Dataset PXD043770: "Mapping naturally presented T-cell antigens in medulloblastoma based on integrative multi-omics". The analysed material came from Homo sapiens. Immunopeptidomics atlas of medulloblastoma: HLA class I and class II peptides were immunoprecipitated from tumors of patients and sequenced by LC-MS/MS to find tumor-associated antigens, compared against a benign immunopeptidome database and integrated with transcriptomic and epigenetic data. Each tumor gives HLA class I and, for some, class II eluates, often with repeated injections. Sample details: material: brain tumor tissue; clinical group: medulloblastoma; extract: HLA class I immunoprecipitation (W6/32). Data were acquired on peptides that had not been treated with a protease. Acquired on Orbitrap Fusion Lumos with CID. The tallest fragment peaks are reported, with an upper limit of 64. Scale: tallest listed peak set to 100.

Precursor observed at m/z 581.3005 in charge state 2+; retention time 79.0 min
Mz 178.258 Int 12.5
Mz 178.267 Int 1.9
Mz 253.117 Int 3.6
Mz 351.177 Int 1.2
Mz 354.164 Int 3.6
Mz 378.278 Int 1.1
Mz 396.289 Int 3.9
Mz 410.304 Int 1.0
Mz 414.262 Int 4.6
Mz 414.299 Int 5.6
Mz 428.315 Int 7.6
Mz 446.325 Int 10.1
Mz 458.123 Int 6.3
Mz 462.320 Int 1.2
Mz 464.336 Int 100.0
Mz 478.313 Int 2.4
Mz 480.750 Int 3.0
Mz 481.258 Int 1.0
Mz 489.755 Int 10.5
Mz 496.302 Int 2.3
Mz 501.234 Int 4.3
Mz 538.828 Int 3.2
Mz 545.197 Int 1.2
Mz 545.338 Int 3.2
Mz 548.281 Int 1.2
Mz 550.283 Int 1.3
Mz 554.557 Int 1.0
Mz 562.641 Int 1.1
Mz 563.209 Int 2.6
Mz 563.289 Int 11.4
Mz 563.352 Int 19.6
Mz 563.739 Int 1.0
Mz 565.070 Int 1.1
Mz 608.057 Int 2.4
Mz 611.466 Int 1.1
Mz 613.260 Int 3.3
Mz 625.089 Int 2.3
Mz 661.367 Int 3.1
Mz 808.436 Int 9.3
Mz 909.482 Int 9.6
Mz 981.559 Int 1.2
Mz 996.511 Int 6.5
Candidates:
- RYLDLFTSF - 99%
Modified residues: none
Calculated mass: 1160.5866 Da
Mass error: -0.1 ppm
Share of listed intensity explained: 19%
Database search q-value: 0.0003
Protein's organism: Homo sapiens
Peak labels: 489.76 (b8-H2O^2); 909.48 (b7); 808.44 (b6); 996.51 (b8); 501.23 (y4); 253.12 (y2); 354.16 (y3); 661.37 (b5); 548.28 (b4)